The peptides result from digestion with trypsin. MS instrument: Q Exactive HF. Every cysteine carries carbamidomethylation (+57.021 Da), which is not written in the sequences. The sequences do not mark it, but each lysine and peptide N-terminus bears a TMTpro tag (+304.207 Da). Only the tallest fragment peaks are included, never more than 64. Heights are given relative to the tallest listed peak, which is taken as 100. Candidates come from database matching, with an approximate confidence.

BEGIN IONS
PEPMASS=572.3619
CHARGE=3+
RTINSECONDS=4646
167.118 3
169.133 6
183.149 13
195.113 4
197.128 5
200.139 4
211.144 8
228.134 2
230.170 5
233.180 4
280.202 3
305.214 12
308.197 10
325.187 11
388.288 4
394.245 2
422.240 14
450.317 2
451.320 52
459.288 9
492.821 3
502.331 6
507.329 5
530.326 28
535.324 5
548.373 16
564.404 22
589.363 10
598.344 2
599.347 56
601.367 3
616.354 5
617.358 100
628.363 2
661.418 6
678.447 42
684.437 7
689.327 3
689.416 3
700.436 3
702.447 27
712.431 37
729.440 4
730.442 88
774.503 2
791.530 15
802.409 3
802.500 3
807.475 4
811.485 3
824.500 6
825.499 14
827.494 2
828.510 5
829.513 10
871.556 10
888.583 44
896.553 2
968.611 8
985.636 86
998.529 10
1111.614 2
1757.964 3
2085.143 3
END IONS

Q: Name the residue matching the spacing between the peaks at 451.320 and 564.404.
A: The residue matching the gap of 113.084 is leucine or isoleucine (L/I), residue mass 113.084.

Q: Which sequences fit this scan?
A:
- PGASLPPLNLK	0.99

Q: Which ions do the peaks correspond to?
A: 617.358 b4, 730.442 b5, 985.636 y6, 599.347 b4-H2O, 451.320 y1, 888.583 y5, 678.447 y3, 712.431 b5-H2O, 530.326 b3, 702.447 a5, 564.404 y2, 791.530 y4, 422.240 int(PPLN), 183.149 int(LP-CO), 305.214 whole tag, 325.187 int(PLN), 589.363 a4, 871.556 y5-NH3, 308.197 int(LPP), 459.288 b2, 968.611 y6-NH3, 211.144 int(LP), 661.418 y3-NH3, 502.331 a3, 535.324 int(PPLNL), 195.113 int(PP), 200.139 int(LN-CO), 167.118 int(PP-CO), 774.503 y4-NH3, 228.134 int(LN), 827.494 b6